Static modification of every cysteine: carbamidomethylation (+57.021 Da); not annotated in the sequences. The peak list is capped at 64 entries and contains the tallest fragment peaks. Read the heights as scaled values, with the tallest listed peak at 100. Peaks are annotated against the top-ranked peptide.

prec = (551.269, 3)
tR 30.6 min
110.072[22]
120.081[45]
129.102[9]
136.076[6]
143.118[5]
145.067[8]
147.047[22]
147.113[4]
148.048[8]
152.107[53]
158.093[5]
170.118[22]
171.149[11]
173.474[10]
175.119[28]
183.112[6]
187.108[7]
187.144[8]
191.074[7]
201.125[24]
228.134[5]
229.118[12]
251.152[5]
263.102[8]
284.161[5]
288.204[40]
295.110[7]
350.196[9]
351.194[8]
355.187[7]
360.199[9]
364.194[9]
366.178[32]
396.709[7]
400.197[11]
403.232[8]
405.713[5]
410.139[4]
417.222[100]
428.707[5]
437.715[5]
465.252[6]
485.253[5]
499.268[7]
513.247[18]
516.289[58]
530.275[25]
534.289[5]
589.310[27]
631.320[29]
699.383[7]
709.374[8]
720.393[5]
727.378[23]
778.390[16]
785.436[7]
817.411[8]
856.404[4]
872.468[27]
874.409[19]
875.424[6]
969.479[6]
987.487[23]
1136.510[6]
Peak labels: y1 175.119, y3 360.199, y4 417.222, y5 516.289, y6 631.320, y7 778.390, b2 229.118, b3 366.178, b4 513.247, b5 727.378, b5^2+ 364.194, b6 874.409, b6^2+ 437.715, b8 1136.510, y1-NH3 158.093, y4-NH3 400.197, y5-NH3 499.268, b5-H2O 709.374, b5-H2O^2+ 355.187, b6-H2O 856.404, b6-H2O^2+ 428.707, a2 201.125, a4 485.253, a5 699.383, internal LH 251.152, internal FD 263.102, internal M(+15.99)F 295.110, internal M(+15.99)FD 410.139, Imm-H 110.072, Imm-F 120.081
Likeliest peptide: DLHFK(+86.04)M(+15.99)FDVGGQR (fairly confident)
Explained intensity: 56%
Bonds covered: 10 of 12
Order not fixed by the main ion series: D1-L2, G11-Q12

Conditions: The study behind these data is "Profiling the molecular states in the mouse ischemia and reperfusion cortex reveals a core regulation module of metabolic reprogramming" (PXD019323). Sample species: Mus musculus. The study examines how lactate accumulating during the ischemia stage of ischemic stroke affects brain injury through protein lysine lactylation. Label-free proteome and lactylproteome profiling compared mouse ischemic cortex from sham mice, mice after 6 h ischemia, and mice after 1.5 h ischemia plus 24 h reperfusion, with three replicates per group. Proteolysis was carried out with trypsin. Measured on Q Exactive Plus (HCD).